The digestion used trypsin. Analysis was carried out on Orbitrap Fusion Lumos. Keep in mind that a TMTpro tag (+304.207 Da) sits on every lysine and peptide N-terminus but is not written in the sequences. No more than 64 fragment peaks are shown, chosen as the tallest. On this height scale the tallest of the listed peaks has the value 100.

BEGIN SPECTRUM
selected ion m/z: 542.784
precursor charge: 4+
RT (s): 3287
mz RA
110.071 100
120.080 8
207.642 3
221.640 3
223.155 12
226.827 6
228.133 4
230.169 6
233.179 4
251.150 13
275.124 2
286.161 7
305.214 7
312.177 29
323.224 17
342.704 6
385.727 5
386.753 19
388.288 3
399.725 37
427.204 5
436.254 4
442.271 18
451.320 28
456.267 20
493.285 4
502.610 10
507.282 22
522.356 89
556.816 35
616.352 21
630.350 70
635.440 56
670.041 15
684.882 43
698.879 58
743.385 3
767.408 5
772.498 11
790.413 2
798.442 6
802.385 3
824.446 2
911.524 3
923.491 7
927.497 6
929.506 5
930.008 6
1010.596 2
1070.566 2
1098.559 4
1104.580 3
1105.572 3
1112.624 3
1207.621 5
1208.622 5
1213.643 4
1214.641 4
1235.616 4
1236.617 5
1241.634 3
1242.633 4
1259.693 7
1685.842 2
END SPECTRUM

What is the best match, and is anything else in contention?
HELNIVQNNEFVDHR, 0.99

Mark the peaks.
{"110.071": "imm H", "120.080": "imm F", "221.640": "b1^2", "286.161": "b2^2", "305.214": "tag ion", "312.177": "y2", "342.704": "b3^2", "399.725": "b4^2", "427.204": "y3", "442.271": "b1", "456.267": "b5^2", "798.442": "b4", "802.385": "y6", "911.524": "b5", "1010.596": "b6"}

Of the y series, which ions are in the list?
y2, y3 and y6.

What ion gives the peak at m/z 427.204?
Ion: y3. m/z: 427.204. Corresponds to the last 3 residues (DHR), charge 1+.